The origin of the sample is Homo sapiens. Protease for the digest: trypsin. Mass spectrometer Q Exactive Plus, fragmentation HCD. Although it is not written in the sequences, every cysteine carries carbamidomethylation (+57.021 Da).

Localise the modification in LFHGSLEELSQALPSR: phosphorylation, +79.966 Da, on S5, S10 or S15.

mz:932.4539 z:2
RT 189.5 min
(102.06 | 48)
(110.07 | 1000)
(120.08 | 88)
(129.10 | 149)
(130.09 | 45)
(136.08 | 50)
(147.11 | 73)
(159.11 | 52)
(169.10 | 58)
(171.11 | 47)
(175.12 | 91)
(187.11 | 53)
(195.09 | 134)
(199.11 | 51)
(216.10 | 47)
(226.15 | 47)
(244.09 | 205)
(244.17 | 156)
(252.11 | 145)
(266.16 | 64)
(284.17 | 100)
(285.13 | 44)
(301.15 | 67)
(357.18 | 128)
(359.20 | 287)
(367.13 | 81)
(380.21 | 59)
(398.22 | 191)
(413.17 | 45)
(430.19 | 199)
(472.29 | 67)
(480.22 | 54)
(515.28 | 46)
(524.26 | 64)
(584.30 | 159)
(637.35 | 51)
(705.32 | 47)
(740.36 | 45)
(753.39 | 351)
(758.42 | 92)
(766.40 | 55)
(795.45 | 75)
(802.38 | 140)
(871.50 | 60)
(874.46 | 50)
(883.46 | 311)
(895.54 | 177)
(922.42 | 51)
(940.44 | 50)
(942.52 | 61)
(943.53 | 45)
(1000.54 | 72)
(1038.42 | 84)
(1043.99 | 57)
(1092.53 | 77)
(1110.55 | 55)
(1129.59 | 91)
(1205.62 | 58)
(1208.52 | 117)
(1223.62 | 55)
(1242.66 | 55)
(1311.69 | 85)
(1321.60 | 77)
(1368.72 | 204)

Evidence: y7 at 758.42, y9 at 1000.54 and y10 at 1129.59. Fits S5. Does not fit S10. The fragment evidence, y3 at 359.20, y7 at 758.42 and y10 at 1129.59, agrees with S5 but not with S15. So it is S5: LFHGS(ph)LEELSQALPSR.

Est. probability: 99%
Interpreted peaks: E immonium at 102.06, H immonium at 110.07, F immonium at 120.08, y1 at 175.12, int(HG) at 195.09, int(SQ) at 216.10, int(FH) at 285.13, y3 at 359.20, b3-H2O at 380.21, b3 at 398.22, y4 at 472.29, b5-H3PO4 at 524.26, b6-H3PO4 at 637.35, y14-H3PO4++ at 753.39, y7 at 758.42, b7-H3PO4 at 766.40, y14++ at 802.38, y8 at 871.50, precursor-H3PO4++ at 883.46, y9 at 1000.54, y10 at 1129.59, b11-H3PO4 at 1223.62, y11 at 1242.66, y12-H3PO4 at 1311.69, b11 at 1321.60, y13-H3PO4 at 1368.72